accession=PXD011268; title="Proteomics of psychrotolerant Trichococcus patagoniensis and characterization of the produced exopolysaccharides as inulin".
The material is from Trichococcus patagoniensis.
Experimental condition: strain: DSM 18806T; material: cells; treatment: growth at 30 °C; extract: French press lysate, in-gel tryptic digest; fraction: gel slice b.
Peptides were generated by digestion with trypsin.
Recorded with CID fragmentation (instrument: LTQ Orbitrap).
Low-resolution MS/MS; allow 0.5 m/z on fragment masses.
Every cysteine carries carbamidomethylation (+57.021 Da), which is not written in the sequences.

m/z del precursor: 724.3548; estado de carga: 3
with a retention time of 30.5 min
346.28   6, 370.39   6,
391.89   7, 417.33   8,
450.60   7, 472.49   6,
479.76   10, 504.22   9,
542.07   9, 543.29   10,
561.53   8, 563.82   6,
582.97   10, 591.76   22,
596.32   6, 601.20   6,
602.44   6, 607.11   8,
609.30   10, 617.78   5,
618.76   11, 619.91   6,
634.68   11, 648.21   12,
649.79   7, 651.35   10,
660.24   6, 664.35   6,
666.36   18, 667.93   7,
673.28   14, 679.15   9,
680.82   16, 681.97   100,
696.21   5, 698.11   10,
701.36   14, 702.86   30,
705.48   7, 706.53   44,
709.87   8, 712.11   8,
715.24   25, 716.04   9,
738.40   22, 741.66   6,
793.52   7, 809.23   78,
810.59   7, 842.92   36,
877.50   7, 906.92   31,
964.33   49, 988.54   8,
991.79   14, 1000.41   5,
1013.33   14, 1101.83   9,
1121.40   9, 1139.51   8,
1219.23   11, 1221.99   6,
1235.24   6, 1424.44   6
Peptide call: TNTHELIPM(+15.99)ENFQIQDPK
Match probability: 90%
Chemical formula: C94H147N25O32S
Theoretical neutral mass: 2170.0365 Da
Precursor mass error: +2.8 ppm
Intensity explained: 42%
Backbone bonds with an ion: 7 of 17
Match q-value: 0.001
Source protein: 23S rRNA m(5)U-1939 methyltransferase (C8U37_10689, A0A2T5IMB5)
Protein positions: 156-173
Taxon: Trichococcus patagoniensis
Observed mass: 2170.043 Da
Order not shown by the fragments: T1-L6, P8-E10, N11-I14
Fragment ions:
y(11)^2	681.97
b(7)	809.23
b(16)^2	964.33
b(14)^2	842.92
b(15)^2	906.92
y(12)^2	738.40
b(10)^2	591.76
b(17)^2	1013.33
b(5) or b(10)-H2O^2	582.97
b(6)-NH3	679.15
b(6)	696.21